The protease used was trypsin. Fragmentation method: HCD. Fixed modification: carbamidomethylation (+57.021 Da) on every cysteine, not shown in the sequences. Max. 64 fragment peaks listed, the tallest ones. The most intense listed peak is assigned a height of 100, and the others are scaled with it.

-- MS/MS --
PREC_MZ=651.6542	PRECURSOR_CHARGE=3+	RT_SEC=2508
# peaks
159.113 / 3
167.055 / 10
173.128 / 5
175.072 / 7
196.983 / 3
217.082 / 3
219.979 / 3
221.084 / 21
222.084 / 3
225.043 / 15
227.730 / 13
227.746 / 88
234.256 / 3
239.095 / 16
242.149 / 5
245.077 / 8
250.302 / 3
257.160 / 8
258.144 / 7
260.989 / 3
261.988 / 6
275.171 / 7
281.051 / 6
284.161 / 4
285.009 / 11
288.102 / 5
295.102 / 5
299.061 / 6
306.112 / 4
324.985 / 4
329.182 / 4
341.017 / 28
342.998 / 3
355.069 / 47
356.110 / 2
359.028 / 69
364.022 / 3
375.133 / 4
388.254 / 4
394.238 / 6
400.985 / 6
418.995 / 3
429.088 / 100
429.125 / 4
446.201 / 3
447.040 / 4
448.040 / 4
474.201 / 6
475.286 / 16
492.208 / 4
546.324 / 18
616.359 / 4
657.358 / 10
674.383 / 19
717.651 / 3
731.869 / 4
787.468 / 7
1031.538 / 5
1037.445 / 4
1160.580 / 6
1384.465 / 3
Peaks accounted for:
m/z 175.07: b2
m/z 257.16: y2-H2O
m/z 258.14: y2-NH3
m/z 275.17: y2
m/z 288.10: b3-H2O
m/z 306.11: b3
m/z 329.18: y6-NH3++
m/z 375.13: b4-H2O
m/z 388.25: y3
m/z 394.24: y7++
m/z 474.20: b5-H2O
m/z 475.29: y4
m/z 492.21: b5
m/z 546.32: y5
m/z 657.36: y6-NH3
m/z 674.38: y6
m/z 787.47: y7
m/z 1031.54: y9
m/z 1037.45: b10
m/z 1160.58: y10
Peptide call: SSMSVTSLEDELQASIQK
Assignment confidence: 99%
Calculated monoisotopic mass: 1951.9408 Da | Mass error: -0.0 ppm | Matched intensity: 22% | Bond coverage: 12 of 17 | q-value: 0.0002 | Neutral mass: 1951.941 Da | Order taken from the database: S4-V5, T6-L8, Q17-K18